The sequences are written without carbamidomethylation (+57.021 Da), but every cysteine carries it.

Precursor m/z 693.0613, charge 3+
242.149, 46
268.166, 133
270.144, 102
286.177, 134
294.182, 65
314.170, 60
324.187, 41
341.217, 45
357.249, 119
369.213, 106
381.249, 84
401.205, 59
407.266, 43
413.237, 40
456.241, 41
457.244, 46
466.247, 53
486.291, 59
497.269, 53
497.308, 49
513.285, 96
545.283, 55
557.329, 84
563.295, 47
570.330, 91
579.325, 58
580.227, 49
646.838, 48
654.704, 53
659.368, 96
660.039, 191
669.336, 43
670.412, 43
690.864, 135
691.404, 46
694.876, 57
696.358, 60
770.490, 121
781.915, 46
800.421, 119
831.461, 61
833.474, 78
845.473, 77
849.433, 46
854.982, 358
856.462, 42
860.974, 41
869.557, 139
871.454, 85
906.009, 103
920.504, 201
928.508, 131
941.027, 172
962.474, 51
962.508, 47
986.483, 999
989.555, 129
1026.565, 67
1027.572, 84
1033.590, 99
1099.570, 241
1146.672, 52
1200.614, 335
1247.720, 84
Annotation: b3 (268.166), int PAT (270.144), int LAE (314.170), y3 (357.249), b4 (369.213), b10-H2O 2+ (457.244), b10 2+ (466.247), y4 (486.291), y5 (557.329), int PVGAHT (563.295), b12-H2O 2+ (570.330), y19 3+ (660.039), y6 (670.412), y7 (833.474), y16 2+ (854.982), y8 (920.504), y18 2+ (941.027), y19 2+ (989.555), b11-H2O (1026.565), b11-H2O iso1 (1027.572), y9 (1033.590), y10 (1146.672), y11 (1247.720)
ID: VPATPVGAHTLLSYLAEPLK
Match probability: 99%
Competing matches: nothing close
Mods: none; Precursor mass error: +0.1 ppm; Intensity explained: 37%; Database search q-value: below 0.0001; Stretches of unproven order: P5-H9, P18-K20
Likely co-fragmented peptide: IQVGVFSATM[Oxidation]PPEALEITR [z=3] - b2 (242.149), b3 (341.217), b5 (497.308), y7 (831.461), y8 (928.508)

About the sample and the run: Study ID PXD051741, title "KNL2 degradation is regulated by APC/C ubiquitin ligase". The sample was sourced from Arabidopsis thaliana. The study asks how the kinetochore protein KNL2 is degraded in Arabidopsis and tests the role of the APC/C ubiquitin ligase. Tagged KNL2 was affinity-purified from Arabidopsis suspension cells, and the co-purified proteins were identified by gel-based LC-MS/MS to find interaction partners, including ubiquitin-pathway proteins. GS-tagged KNL2 was affinity-purified on IgG magnetic beads from PSB-D cell extracts, separated by SDS-PAGE, and the gel lanes were sliced and digested in-gel with trypsin. Peptides were run on a C18 nanoLC coupled to a maXis plus UHR-QTOF with DDA and CID. Experimental condition: extract: IgG bead affinity purification, in-gel tryptic digest. Cleavage enzyme: trypsin. These spectra were measured on maXis.